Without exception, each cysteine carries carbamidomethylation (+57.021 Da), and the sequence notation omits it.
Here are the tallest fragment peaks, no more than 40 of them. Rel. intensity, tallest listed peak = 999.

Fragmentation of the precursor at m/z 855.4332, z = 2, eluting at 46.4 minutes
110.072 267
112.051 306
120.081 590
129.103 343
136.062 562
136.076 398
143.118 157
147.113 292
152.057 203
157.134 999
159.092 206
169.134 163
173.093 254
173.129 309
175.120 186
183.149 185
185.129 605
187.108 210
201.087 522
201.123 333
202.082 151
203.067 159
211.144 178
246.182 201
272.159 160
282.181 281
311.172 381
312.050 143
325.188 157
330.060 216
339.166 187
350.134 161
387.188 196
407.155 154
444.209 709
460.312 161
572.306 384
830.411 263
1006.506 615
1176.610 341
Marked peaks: y1 +K = 147.11, y2 +V = 246.18, y4 +TI = 460.31, y9 = 1006.51, y11 +GI = 1176.61, b2 +AI = 185.13, b3 +S = 272.16, b4 +D = 387.19, y1-H2O = 129.10, a2 = 157.13, internal-SDF = 350.13, internal-SDFG = 407.16, imm(F) = 120.08
Matches:
#1 AISDFGISNDTETIVK (99%)
Calculated monoisotopic mass: 1708.8519 Da
Precursor mass error: -0.1 ppm
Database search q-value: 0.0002
Order taken from the database: A1-I2, G6-I7, S8-E12, T13-I14

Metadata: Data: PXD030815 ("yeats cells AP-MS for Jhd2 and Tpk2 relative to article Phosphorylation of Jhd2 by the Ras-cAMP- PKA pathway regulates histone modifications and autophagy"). Organism of origin: Saccharomyces cerevisiae. Yeast grown in YPD to OD600 1.0; bead-beater lysis; anti-FLAG or IgG bead pull-down of tagged bait; on-bead reduction, alkylation, trypsin digestion; C18 desalting; nanoLC (PepMap C18, 70 min gradient) on Q Exactive HF, DDA; Proteome Discoverer search with phosphosites. Experimental condition: material: affinity-purified protein complexes from cell lysate; medium: YPD rich medium; time: grown to OD600 1.0; extract: anti-FLAG or IgG bead affinity purification, on-bead trypsin digest. Protein cleavage by trypsin. Instrument used: Q Exactive HF. Fragmentation used: HCD.